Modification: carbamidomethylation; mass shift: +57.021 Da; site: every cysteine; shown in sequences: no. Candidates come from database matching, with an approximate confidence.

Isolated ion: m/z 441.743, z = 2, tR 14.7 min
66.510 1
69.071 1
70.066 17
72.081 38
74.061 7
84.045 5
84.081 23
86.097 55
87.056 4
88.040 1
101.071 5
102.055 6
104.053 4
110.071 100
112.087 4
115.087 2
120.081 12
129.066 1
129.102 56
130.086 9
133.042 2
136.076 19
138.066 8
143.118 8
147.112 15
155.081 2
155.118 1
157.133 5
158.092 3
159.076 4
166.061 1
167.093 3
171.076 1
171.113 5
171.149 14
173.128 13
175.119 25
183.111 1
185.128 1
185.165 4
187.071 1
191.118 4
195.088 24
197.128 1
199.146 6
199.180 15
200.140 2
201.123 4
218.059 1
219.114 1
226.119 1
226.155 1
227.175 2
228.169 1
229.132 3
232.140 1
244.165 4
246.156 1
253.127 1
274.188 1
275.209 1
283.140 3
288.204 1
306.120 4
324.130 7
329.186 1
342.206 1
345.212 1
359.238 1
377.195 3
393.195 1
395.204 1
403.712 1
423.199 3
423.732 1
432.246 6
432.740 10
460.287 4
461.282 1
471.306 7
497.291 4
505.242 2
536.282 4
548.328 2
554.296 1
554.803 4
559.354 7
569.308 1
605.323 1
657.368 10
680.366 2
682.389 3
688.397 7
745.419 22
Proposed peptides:
  HGEVTLAR (0.99)
Mods: none; Molecular formula: C37H63N13O12; Monoisotopic mass: 881.4719 Da; Explained intensity: 53%; Backbone bonds with an ion: 7 of 7; Neutral mass: 881.471 Da; Order taken from the database: none
Identified fragments:
| m/z | ion |
|---|---|
| 175.119 | y1 |
| 246.156 | y2 |
| 359.238 | y3 |
| 460.287 | y4 |
| 559.354 | y5 |
| 688.397 | y6 |
| 745.419 | y7 |
| 195.088 | b2 |
| 324.130 | b3 |
| 423.199 | b4 |
| 158.092 | y1-NH3 |
| 229.132 | y2-NH3 |
| 306.120 | b3-H2O |
| 167.093 | a2 |
| 395.204 | a4 |
| 432.740 | p-H2O++ |
| 157.133 | internal LA-CO |
| 159.076 | internal GE-CO |
| 173.128 | internal VT-CO |
| 183.111 | internal VT-H2O |
| 185.128 | internal LA |
| 187.071 | internal GE |
| 201.123 | internal VT |
| 72.081 | immonium V |
| 74.061 | immonium T |
| 84.045 | immonium E-H2O |
| 86.097 | immonium L/I |
| 102.055 | immonium E |
| 110.071 | immonium H |
| 112.087 | immonium R-NH3 |

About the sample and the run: The sample was digested using trypsin.